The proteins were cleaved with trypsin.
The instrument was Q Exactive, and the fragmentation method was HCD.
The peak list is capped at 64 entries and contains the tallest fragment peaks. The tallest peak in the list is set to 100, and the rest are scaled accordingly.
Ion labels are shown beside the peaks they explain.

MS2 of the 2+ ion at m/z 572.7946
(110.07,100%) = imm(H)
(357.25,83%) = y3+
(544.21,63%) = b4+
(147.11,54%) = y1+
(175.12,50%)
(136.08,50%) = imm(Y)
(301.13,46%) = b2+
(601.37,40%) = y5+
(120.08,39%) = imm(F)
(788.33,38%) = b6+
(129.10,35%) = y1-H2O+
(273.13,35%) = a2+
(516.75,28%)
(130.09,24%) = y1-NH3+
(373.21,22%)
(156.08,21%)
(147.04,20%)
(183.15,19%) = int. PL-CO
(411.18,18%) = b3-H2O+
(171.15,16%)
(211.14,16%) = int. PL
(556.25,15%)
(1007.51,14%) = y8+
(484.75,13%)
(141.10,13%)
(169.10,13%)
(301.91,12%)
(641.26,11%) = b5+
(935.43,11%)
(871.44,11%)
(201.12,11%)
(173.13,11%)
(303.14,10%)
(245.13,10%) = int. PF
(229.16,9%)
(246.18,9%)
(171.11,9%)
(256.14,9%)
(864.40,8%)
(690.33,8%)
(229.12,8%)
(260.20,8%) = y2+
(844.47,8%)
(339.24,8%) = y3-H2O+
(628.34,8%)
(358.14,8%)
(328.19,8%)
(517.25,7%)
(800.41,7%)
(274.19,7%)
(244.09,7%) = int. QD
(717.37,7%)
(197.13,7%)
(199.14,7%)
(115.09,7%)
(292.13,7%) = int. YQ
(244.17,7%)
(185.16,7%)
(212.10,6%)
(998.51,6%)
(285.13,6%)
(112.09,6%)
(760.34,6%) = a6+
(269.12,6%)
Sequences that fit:
1) HYQDPFPLK, 0.99
PTMs: none
Molecular formula: C55H77N13O14
Precursor mass error: +2.9 ppm
Residues the ladder does not order: Q3-D4